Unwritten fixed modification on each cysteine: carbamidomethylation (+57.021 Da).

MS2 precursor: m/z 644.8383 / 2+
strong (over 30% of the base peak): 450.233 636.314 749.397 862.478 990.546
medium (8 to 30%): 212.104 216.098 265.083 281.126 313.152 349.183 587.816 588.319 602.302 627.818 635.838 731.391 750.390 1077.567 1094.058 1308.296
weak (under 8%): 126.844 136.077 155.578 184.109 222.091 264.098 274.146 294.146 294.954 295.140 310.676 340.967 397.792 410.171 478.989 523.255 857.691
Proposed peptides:
  NPSQLIWTSSR | 99%
Chemical formula: C56H89N17O18
Precursor mass error: +3.8 ppm
Backbone bonds with an ion: 8 of 10
From protein: 3-keto-steroid reductase/17-beta-hydroxysteroid dehydrogenase 7 (HSD17B7, P56937)
Protein's organism: Homo sapiens
Measured neutral mass: 1287.662 Da
Residues whose order the peaks leave open: S9-R11
Fragment matches:
ion	m/z
y3 +SSR	349.18
y4 +T	450.23
y5 +W	636.31
y6 +I	749.40
y7 +L	862.48
y8 +Q	990.55
y9 +S	1077.57
y10^2 +P	587.82
b2 +NP	212.10
y6-18	731.39
b3-18	281.13
b4-17	410.17
b5-17	523.26
a2	184.11
precursor-18^2	635.84
int SQ	216.10
int PSQ-18	295.14
int PSQ	313.15
y10^2 M+1	588.32

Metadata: Derived from Homo sapiens. Precursor fragmentation: HCD.